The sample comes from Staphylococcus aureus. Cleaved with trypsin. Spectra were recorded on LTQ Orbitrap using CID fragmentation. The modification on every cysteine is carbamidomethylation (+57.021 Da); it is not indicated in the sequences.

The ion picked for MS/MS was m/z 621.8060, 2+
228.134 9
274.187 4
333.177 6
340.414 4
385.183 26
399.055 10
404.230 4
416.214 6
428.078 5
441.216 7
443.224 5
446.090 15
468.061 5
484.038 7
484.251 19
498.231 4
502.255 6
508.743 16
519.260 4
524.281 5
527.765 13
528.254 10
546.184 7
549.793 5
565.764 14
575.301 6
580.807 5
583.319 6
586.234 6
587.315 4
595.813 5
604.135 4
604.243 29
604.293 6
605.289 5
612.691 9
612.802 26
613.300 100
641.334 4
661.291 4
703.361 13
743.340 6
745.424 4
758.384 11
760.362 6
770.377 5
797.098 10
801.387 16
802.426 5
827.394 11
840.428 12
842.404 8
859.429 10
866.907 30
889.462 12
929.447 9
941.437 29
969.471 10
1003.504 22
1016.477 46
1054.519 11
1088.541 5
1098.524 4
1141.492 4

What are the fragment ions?
y8: 941.437
p-H2O++: 612.802
y9++: 527.765
y9: 1054.519
y7: 827.394
y4: 528.254
y3: 441.216
b4: 416.214
y6: 770.377
y5: 641.334

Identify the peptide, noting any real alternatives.
STINGEISYMK (99%)